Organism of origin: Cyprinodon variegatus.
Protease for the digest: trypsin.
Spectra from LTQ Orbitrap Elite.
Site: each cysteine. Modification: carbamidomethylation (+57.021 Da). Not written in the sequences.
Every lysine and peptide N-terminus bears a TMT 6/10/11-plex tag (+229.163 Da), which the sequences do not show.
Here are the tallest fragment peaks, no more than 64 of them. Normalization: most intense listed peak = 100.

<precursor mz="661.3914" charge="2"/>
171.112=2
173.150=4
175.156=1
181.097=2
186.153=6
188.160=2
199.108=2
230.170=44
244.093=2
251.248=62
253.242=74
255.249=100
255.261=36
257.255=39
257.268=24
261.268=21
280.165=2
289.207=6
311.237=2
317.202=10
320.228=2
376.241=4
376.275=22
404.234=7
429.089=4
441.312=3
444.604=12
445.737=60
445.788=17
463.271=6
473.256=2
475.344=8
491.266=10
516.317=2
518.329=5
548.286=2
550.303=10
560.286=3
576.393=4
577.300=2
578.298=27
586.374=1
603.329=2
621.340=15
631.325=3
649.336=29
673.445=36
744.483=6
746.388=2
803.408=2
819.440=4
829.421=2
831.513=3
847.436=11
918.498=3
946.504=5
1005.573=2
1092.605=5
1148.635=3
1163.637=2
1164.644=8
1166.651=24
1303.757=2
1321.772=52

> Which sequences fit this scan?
{"SSSSAPTVK": 0.99}

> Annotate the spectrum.
1321.772 → parent
230.170 → whole tag
673.445 → y4
649.336 → b5
578.298 → b4
376.275 → y1
621.340 → a5
847.436 → b7
317.202 → b1
550.303 → a4
491.266 → b3
475.344 → y2
404.234 → b2
289.207 → a1
744.483 → y5
463.271 → a3
946.504 → b8
576.393 → y3
376.241 → a2
819.440 → a7
831.513 → y6
560.286 → b4-H2O
631.325 → b5-H2O
829.421 → b7-H2O
746.388 → b6
1005.573 → y8
473.256 → b3-H2O

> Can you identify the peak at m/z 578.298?
Peak m/z 578.298 -> b4: the first 4 residues (SSSS), charge 1+.

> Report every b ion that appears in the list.
b1, b2, b3, b4, b5, b6, b7 and b8.

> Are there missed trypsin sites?
Zero.

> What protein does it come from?
Methylmalonate-semialdehyde/malonate-semialdehyde dehydrogenase [acylating], mitochondrial (A0A3Q2EJU0), residues 24 to 32.